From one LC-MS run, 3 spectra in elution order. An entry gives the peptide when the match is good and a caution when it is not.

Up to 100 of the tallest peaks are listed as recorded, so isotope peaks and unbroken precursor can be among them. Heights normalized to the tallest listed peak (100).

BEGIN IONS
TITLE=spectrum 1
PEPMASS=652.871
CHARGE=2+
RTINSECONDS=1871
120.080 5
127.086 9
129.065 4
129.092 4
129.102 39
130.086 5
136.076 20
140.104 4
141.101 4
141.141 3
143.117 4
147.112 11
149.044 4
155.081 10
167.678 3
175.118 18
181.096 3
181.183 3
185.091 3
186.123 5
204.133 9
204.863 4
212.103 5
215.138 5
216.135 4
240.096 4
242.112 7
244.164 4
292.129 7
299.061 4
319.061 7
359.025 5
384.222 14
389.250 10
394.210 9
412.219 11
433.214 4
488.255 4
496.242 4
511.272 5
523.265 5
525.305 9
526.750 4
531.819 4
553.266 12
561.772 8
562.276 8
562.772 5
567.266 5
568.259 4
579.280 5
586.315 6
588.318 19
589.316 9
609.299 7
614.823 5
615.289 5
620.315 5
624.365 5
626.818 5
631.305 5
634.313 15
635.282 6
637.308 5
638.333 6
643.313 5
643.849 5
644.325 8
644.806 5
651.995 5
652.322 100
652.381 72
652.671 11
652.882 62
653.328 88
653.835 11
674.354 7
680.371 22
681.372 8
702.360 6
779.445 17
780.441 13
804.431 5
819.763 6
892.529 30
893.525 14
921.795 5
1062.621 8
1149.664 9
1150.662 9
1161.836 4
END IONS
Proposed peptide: GPSGLLVYQGKGK via the M+1 peak (0.99)
Cleavages seen: 8 of 12; From protein: NADH-cytochrome b5 reductase 3 (CYB5R3, P00387); Position in protein: 144-156; Protein's organism: Homo sapiens
Ion assignments: a_2 at 127.086, y_1-H2O at 129.102, y_1-NH3 at 130.086, imm(Y) at 136.076, y_1 at 147.112, b_2 at 155.081, y_2-H2O at 186.123, y_2 at 204.133, b_3 at 242.112, a_5 at 384.222, y_4 at 389.250, b_5-H2O at 394.210, b_5 at 412.219, b_6 at 525.305, y_10++ at 531.819, b_7 at 624.365, precursor-NH3++ at 643.849, y_6 at 680.371, y_6 13C at 681.372, y_7 at 779.445, y_8 at 892.529, y_8 13C at 893.525, y_10 at 1062.621, y_11 at 1149.664, y_11 13C at 1150.662

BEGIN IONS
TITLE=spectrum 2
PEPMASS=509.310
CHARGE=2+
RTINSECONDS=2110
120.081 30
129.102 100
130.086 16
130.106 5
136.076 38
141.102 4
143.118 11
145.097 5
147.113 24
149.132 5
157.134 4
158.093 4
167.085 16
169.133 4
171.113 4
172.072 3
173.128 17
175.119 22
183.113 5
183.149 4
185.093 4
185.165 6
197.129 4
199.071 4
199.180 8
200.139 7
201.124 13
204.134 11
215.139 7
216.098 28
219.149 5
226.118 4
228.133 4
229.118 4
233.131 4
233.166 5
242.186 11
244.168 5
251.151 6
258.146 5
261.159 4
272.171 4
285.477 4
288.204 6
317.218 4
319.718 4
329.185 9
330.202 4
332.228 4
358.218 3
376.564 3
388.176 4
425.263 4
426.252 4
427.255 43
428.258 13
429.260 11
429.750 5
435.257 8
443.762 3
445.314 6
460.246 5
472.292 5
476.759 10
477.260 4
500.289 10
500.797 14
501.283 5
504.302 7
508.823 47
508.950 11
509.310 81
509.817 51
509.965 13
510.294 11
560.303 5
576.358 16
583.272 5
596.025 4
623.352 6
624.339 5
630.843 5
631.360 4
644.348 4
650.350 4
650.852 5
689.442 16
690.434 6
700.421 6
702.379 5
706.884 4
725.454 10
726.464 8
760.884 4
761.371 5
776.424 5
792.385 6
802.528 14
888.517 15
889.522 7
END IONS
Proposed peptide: TNLLMLKGK (0.99)
Cleavages seen: 7 of 8
Ion assignments: y_1-H2O at 129.102, y_1-NH3 at 130.086, y_1-H2O 13C at 130.106, y_1 at 147.113, b_2-NH3 at 199.071, y_2 at 204.134, b_2 at 216.098, b_3 at 329.185, y_3 at 332.228, internal LLM at 358.218, b_8-H2O++ at 427.255, y_4 at 445.314, precursor-NH3++ at 500.797, precursor++ at 509.310, precursor++ 13C at 509.817, y_5 at 576.358, y_6 at 689.442, y_7 at 802.528

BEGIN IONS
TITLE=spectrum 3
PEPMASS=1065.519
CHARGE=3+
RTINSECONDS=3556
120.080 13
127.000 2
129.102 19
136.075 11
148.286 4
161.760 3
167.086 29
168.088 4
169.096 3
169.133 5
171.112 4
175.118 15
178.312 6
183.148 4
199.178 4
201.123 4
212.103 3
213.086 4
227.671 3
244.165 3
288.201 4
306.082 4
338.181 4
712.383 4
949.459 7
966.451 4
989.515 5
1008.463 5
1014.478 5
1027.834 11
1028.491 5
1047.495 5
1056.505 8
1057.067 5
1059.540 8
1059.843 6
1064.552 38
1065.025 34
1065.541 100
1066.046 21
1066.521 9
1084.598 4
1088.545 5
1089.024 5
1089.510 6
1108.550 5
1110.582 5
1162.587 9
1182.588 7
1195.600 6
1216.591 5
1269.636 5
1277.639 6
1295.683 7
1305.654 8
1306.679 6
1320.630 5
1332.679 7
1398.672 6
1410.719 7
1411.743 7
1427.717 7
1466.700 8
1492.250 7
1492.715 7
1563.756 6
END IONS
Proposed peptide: LPSTGEGTQFYLFEN[Deamidated]VDNAQQFKQLYR (0.40) or LPSTGEGTQ[Deamidated]FYLFENVDNAQQFKQLYR (0.35) or another sequence or form (0.25)
The doubt is over which residue is modified.
Ion assignments under the best match: imm(F) at 120.080, imm(Y) at 136.075, y_1 at 175.118, a_2 at 183.148, y_2 at 338.181, y_26+++ at 1027.834, precursor-H2O+++ at 1059.540, precursor-NH3+++ at 1059.843, y_17++ at 1089.024, y_18++ at 1162.587, y_10 at 1295.683, y_21++ at 1305.654, y_23++ at 1398.672, y_11 at 1410.719, y_25++ at 1492.715

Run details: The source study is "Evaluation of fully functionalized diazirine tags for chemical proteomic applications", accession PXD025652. Sample source (organism): Homo sapiens. Click to biotin-azide, streptavidin enrichment, on-bead trypsin digestion, TMT10 labeling, high-pH fractionation, nanoLC on Orbitrap Fusion Lumos with MS3 quantification. Digestion protease: trypsin. Which instrument and fragmentation? Orbitrap Fusion Lumos and HCD.